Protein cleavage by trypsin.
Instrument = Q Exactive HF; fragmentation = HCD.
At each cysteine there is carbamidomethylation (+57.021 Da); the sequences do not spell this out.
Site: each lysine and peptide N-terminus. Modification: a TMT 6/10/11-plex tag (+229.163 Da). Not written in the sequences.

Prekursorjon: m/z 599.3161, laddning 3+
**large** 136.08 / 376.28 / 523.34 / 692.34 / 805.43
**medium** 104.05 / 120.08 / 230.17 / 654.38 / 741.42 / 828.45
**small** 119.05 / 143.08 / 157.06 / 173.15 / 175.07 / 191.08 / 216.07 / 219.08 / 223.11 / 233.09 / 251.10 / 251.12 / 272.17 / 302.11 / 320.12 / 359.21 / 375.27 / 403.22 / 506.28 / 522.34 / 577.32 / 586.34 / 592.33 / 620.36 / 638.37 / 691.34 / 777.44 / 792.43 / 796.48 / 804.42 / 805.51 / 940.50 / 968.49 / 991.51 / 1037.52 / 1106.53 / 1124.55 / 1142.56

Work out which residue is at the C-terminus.
K, that is, lysine.

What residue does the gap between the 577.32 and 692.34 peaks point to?
They sit 115.02 apart, and that matches aspartate (D) (residue mass 115.03).

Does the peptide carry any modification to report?
No, there is none to report.

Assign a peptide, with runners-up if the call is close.
EFADIYSSMFK
Estimated confidence: 99%

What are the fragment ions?
y1 = 376.28, y2 = 523.34, y3 = 654.38, y4 = 741.42, y5 = 828.45, y6 = 991.51, b1 = 359.21, b2 = 506.28, b3 = 577.32, b4 = 692.34, b5 = 805.43, b6 = 968.49, b8 = 1142.56, b7-18 = 1037.52, b8-18 = 1124.55, a5 = 777.44, a6 = 940.50, int SS-18 = 157.06, int SS = 175.07, int SM-28 = 191.08, int SM = 219.08, int YS-28 = 223.11, int YS-18 = 233.09, int YS = 251.10, Imm-M = 104.05, Imm-F = 120.08, Imm-Y = 136.08, tag ion = 230.17

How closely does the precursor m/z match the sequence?
Error in ppm: -0.2 (calculated m/z 599.3162).

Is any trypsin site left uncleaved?
There are none.